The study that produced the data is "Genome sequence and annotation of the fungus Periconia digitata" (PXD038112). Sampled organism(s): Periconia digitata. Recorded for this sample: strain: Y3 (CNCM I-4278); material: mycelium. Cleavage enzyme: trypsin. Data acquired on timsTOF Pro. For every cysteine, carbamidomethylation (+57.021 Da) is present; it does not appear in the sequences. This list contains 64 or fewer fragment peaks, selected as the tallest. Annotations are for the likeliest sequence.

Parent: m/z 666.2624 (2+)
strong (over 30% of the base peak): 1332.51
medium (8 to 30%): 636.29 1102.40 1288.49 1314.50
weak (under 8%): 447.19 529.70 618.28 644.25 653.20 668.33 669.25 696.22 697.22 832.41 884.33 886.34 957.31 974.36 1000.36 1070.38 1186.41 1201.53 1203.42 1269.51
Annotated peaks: y_5-H2O+ 618.28, y_5+ 636.29, b_6+ 696.22, y_7+ 832.41, y_8+ 1000.36, b_9+ 1070.38
Peptide call: MVTDPVPYNDK with an iron(III) ion in place of three protons (+52.911 Da); the site is not settled
Certainty: about even
Observed mass: 1330.510 Da